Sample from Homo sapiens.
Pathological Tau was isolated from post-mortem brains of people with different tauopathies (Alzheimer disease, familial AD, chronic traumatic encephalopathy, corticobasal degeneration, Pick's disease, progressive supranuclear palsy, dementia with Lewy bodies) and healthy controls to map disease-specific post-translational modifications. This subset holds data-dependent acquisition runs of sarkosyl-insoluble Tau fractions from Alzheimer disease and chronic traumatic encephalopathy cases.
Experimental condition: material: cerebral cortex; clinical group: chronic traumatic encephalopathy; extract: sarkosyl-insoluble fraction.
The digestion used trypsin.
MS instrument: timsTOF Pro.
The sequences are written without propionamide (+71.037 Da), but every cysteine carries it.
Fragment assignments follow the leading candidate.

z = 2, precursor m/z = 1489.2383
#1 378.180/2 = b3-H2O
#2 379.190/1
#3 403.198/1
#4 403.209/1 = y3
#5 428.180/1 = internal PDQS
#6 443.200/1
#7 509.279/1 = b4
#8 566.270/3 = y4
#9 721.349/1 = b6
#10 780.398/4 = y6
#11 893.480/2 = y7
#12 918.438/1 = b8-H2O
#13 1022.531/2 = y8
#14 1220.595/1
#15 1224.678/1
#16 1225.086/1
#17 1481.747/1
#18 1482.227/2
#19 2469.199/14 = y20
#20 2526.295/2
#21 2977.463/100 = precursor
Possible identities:
  FTFIPDQSFDQLFQLQEITLYNNR	90%
Chemical formula: C138H201N33O41
Theoretical neutral mass: 2976.4658 Da
Share of listed intensity explained: 91%
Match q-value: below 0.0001
Taxon: Homo sapiens